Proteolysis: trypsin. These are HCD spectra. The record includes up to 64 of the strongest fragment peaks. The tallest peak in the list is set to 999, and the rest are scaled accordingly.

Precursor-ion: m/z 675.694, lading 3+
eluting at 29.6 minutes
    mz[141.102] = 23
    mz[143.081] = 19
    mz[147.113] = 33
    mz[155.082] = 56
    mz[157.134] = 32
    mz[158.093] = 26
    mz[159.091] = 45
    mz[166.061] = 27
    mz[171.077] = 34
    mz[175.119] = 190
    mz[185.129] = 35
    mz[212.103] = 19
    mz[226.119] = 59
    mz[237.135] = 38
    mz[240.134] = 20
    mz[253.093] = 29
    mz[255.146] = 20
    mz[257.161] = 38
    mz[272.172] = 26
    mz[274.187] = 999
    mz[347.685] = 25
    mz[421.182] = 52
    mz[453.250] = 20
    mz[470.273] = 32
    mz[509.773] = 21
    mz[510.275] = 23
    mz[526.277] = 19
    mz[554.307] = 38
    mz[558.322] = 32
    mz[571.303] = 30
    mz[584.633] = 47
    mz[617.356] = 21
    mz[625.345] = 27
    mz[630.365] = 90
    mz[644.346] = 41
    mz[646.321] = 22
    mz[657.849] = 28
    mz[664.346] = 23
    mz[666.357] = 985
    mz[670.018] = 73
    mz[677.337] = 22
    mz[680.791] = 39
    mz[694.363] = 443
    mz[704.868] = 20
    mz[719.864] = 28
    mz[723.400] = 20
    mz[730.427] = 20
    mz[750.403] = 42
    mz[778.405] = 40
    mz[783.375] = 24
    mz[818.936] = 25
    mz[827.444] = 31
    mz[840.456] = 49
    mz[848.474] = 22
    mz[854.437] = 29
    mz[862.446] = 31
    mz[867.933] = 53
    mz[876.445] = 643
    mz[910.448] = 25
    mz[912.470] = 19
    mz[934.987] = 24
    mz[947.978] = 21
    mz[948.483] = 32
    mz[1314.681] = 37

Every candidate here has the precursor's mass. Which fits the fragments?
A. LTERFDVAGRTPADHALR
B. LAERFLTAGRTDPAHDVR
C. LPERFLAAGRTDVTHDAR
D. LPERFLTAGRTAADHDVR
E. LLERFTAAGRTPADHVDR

The peptide is LAERFLTAGRTDPAHDVR (B).

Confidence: 99%
Assignments:
y2	274.187
b12++	666.357
b16++	876.445
y6	694.363
y1	175.119
precursor-NH3+++	670.018
b16-NH3++	867.933
internal-DPAH	421.182
b14++	750.403
y14++	778.405
y2-NH3	257.161
b12-NH3	1314.681
b2	185.129
a2	157.134
b10++	558.322
y17-NH3++ 13C	948.483
b4	470.273
y15+++	571.303
internal-HD	253.093
b12-NH3++	657.849
y1-NH3	158.093
b15++	818.936
y6++	347.685
y6-NH3	677.337
y17-NH3++	947.978
b6	730.427
b4-NH3	453.250
y13++	704.868
y16-NH3++	912.470
y4	526.277